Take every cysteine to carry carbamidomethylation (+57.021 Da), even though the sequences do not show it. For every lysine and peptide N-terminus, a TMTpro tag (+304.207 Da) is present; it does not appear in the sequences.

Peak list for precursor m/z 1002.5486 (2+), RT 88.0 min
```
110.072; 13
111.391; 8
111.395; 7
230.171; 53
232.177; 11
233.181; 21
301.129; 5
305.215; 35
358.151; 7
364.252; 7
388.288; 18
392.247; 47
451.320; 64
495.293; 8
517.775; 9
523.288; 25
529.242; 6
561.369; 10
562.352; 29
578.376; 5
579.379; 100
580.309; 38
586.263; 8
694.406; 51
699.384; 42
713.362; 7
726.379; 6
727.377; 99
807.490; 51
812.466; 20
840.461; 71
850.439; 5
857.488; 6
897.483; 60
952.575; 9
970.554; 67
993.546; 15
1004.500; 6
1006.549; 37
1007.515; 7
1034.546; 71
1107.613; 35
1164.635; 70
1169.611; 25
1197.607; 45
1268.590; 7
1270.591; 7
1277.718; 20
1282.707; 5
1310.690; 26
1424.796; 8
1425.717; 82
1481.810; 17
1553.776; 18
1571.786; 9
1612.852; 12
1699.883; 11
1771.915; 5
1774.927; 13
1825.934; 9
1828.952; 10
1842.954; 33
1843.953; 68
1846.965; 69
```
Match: SMGFIGHYLDQK - 99%
Modified residues: only the fixed ones | Molecular formula: C79[13C]14H144N18[15N]4O24S | Mass error: +1.5 ppm | Explained intensity: 76% | Protein: ATP-citrate synthase (ACLY, P53396) | Organism: Homo sapiens | Precursor neutral mass: 2003.083 Da
Assigned peaks:
* 110.072 = Imm-H
* 301.129 = int. HY
* 305.215 = intact tag
* 358.151 = int. GHY
* 364.252 = a1
* 392.247 = b1
* 451.320 = y1
* 495.293 = a2
* 517.775 = b7^2
* 523.288 = b2
* 529.242 = int. HYLD
* 561.369 = y2-H2O
* 562.352 = y2-NH3
* 579.379 = y2
* 580.309 = b3
* 694.406 = y3
* 699.384 = a4
* 713.362 = b10^2
* 727.377 = b4
* 807.490 = y4
* 812.466 = a5
* 840.461 = b5
* 897.483 = b6
* 970.554 = y5
* 993.546 = precursor-H2O^2
* 1006.549 = a7
* 1034.546 = b7
* 1107.613 = y6
* 1164.635 = y7
* 1169.611 = a8
* 1197.607 = b8
* 1277.718 = y8
* 1310.690 = b9
* 1424.796 = y9
* 1425.717 = b10
* 1481.810 = y10
* 1553.776 = b11
* 1612.852 = y11

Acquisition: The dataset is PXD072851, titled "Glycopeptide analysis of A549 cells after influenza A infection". Conditions of this sample: organism: Homo sapiens; influenza A virus; strain: A549; material: cells; fraction: F14. The proteins underwent trypsin digestion. Spectra were acquired by HCD fragmentation.